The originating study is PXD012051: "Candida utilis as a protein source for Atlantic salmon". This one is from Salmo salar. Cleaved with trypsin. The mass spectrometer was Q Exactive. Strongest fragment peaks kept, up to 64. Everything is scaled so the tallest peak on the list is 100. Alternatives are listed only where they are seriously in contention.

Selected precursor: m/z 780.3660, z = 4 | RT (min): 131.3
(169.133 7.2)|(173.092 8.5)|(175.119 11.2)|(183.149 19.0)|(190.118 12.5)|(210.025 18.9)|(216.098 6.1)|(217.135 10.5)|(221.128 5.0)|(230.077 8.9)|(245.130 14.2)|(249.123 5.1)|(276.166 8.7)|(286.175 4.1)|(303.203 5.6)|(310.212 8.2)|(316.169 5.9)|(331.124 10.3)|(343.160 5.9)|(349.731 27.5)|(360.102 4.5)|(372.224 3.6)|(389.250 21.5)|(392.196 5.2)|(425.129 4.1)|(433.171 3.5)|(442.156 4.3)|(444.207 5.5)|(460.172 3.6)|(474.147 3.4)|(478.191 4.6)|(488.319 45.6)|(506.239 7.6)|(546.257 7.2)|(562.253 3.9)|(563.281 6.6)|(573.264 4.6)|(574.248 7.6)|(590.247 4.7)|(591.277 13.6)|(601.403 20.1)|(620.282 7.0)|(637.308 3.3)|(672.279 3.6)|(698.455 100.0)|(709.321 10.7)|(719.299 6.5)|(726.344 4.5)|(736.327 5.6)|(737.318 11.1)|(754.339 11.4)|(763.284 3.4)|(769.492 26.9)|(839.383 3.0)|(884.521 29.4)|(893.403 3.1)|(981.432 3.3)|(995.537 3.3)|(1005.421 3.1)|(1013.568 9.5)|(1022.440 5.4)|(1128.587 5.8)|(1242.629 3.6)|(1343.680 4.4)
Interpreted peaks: 175.119 y1; 216.098 int TN; 217.135 int PF-CO; 221.128 a2; 230.077 int DN; 245.130 int PF; 249.123 b2; 276.166 y2; 310.212 int PIV; 331.124 int TDN; 343.160 int DNL; 349.731 y6++; 360.102 int DED; 372.224 y3-NH3; 389.250 y3; 392.196 int PFF; 444.207 int TDNL; 474.147 int NDED; 478.191 b4; 488.319 y4; 506.239 int PFFN; 563.281 a5; 573.264 b5-H2O; 574.248 b5-NH3; 591.277 b5; 601.403 y5; 620.282 int PFFNN; 698.455 y6; 726.344 a6; 736.327 b6-H2O; 737.318 b6-NH3; 754.339 b6; 769.492 y7; 884.521 y8; 981.432 b8-NH3; 1013.568 y9; 1128.587 y10; 1242.629 y11; 1343.680 y12
Suggested sequence: FTDNLYPFFNNC(+57.02)LETNDEDAPIVLTR
How sure: almost certain, 99%
Alternatives: none
PTMs: carbamidomethylation on C12 | Elemental formula: C139H204N34O46S | Error: -1.3 ppm | Cleavages seen: 16 of 25 | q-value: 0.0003 | Organism: Salmo salar | Neutral mass: 3117.435 Da | Order taken from the database: F1-T2, D3-N4, P7-E14